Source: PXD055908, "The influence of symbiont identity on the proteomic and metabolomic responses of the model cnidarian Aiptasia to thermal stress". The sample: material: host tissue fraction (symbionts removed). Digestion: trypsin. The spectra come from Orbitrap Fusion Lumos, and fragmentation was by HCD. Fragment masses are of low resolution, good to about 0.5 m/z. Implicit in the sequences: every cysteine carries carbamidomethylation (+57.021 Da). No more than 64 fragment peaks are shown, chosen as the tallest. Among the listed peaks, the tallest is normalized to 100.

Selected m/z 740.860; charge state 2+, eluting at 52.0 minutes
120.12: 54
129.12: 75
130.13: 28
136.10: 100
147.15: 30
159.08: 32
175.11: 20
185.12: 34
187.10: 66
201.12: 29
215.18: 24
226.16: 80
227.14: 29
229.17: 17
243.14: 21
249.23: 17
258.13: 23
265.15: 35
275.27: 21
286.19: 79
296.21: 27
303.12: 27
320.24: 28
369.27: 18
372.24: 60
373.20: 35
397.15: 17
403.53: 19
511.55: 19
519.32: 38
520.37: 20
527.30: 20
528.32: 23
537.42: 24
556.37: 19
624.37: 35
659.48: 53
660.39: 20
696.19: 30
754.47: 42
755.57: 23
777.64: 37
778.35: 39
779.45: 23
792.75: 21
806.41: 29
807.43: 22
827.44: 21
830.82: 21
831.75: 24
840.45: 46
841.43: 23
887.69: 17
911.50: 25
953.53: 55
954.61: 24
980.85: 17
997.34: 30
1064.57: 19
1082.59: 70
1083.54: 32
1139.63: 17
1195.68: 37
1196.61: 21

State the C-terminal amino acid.
That is lysine (K).

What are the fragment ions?
147.15 = y1; 537.42 = y4; 624.37 = y5; 840.45 = y7; 953.53 = y8; 1082.59 = y9; 1195.68 = y10; 187.10 = b2; 286.19 = b3; 528.32 = b5; 129.12 = y1-H2O; 1064.57 = y9-H2O; 159.08 = a2; 258.13 = a3 or y2-H2O; 120.12 = Imm-F; 841.43 = y7 isotope; 954.61 = y8 isotope; 1083.54 = y9 isotope; 1196.61 = y10 isotope

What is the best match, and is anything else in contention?
- DAVIELTDSNFEK: almost certain, 99%

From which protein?
protein disulfide-isomerase (A0A913WX66), residues 158 to 170.

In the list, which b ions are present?
b2, b3 and b5.

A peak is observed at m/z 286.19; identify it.
m/z 286.19 corresponds to b3, i.e. the first 3 residues (DAV), charge 1+.